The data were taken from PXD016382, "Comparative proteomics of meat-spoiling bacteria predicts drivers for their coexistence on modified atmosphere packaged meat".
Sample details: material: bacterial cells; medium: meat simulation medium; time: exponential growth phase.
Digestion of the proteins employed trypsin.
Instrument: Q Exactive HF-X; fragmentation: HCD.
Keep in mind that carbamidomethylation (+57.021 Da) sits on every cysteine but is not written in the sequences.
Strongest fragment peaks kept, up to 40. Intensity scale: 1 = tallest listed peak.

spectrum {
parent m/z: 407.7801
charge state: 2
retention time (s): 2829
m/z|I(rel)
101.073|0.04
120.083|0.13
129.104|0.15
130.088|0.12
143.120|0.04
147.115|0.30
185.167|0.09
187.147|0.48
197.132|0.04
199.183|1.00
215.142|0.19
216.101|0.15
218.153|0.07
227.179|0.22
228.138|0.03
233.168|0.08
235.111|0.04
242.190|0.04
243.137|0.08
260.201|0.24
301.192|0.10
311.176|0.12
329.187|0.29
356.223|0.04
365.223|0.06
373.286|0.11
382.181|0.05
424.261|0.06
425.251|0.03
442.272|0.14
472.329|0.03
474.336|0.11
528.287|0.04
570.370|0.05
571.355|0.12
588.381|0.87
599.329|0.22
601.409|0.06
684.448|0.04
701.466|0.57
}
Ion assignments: {"y1 +K": 147.115, "y2 +L": 260.201, "y3 +L": 373.286, "y4 +T": 474.336, "y5 +N": 588.381, "y6 +L": 701.466, "b2 +LL": 227.179, "b4 +NT": 442.272, "y1-H2O": 129.104, "y1-NH3": 130.088, "y2-H2O": 242.190, "y5-H2O": 570.370, "y5-NH3": 571.355, "b4-H2O": 424.261, "a2": 199.183, "internal TL-CO": 187.147, "internal TL-H2O": 197.132, "internal TL": 215.142, "internal NT": 216.101, "internal LN": 228.138, "internal LNT-H2O": 311.176, "internal LNT": 329.187}
Peptide: LLNTLLK
Confidence in the match: 0.99
Not ruled out: none
PTMs: none
Chemical formula: C38H71N9O10
Precursor neutral mass: 813.546 Da
Residues the ladder does not order: none